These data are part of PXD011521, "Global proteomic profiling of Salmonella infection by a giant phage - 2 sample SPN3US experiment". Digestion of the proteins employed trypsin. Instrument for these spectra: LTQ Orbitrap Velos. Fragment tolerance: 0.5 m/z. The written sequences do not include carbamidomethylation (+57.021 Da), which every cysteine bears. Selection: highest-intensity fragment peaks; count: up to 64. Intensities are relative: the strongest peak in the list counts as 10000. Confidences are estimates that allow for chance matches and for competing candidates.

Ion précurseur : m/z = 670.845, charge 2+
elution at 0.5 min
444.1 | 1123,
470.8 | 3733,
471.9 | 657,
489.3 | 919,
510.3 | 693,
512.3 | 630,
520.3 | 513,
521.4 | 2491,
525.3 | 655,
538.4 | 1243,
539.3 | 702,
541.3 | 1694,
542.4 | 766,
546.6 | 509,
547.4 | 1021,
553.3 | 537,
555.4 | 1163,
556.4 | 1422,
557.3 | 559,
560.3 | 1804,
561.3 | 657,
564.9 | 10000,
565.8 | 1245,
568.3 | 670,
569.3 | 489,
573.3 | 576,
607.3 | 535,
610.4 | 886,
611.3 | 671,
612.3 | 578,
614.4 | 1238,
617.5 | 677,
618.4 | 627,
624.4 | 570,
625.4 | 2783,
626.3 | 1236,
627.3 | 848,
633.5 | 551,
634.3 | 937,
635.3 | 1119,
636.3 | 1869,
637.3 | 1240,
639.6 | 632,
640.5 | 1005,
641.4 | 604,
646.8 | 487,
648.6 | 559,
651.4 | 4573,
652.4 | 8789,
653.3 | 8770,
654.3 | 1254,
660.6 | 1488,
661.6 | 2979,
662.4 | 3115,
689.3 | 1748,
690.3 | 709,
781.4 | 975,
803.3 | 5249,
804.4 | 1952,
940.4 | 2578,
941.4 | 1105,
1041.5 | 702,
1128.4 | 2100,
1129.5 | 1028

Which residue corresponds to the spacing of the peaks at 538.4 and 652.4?
The spacing comes out at 114.0. That corresponds to asparagine (N), residue mass 114.0.

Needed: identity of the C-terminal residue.
R = arginine.

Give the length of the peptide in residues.
It has 12 residues.

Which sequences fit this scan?
1) LVSTHNEANLSR (firm)

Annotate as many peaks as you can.
470.8 [y8++] | 489.3 [y4+] | 510.3 [a5+] | 520.3 [b5-H2O+] | 521.4 [y9++] | 538.4 [b5+] | 560.3 [y5+] | 561.3 [y5+ iso1] | 564.9 [y10++] | 614.4 [y11++] | 634.3 [b6-H2O+] | 635.3 [b6-NH3+] | 652.4 [b6+] | 689.3 [y6+] | 690.3 [y6+ iso1] | 781.4 [b7+] | 803.3 [y7+] | 804.4 [y7+ iso1] | 940.4 [y8+] | 941.4 [y8+ iso1] | 1041.5 [y9+] | 1128.4 [y10+] | 1129.5 [y10+ iso1]

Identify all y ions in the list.
y4, y5, y6, y7, y8, y9, y10 and y11.

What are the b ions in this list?
b5, b6 and b7.

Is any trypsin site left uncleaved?
Missed cleavages: none.

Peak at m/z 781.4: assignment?
The peak at m/z 781.4 is the ion b7+, which here means the first 7 residues (LVSTHNE), charge 1+.